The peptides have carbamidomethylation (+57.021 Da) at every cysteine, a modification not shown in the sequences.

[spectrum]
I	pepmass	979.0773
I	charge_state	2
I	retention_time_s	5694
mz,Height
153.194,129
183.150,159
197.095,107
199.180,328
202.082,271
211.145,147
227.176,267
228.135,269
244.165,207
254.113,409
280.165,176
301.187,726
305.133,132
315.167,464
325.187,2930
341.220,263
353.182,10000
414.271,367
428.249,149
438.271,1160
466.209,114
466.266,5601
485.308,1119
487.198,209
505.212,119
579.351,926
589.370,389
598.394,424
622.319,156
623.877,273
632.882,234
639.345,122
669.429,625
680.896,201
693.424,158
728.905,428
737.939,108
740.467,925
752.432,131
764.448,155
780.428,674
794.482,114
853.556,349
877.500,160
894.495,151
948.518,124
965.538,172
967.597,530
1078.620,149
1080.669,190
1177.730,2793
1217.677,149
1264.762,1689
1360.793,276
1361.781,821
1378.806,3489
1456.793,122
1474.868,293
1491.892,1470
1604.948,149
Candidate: VN[Ammonia-loss]GVIINSPLNLAAIALGPK
Match probability: 0.70
Not ruled out: other, 0.30
Matched peaks: {"244.165": "y2 +PK", "301.187": "y3 +G", "414.271": "y4 +L", "485.308": "y5 +A", "598.394": "y6 +I", "669.429": "y7 +A", "740.467": "y8 +A", "853.556": "y9 +L", "967.597": "y10 +N", "1080.669": "y11 +L", "1177.730": "y12 +P", "589.370": "y12++", "1264.762": "y13 +S", "632.882": "y13++", "1378.806": "y14 +N", "1491.892": "y15 +I", "197.095": "b2 +VN[Ammonia-loss]", "254.113": "b3 +G", "353.182": "b4 +V", "466.266": "b5 +I", "579.351": "b6 +I", "780.428": "b8 +NS", "623.877": "y13-H2O++", "1360.793": "y14-H2O", "1361.781": "y14-NH3", "680.896": "y14-H2O++", "1474.868": "y15-NH3", "737.939": "y15-NH3++", "794.482": "y16-NH3++", "325.187": "a4", "438.271": "a5", "752.432": "a8", "183.150": "int. PL-CO", "199.180": "int. II-CO", "202.082": "int. NS", "211.145": "int. PL", "227.176": "int. II", "228.135": "int. IN", "315.167": "int. INS", "341.220": "int. IIN", "428.249": "int. IINS"}

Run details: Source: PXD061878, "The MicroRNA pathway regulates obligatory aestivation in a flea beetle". Origin (species): Psylliodes chrysocephalus. The sample: material: whole body, adult females (pool of 4). Digestion enzyme: trypsin. Tandem mass spectra were obtained on Q Exactive by means of HCD fragmentation.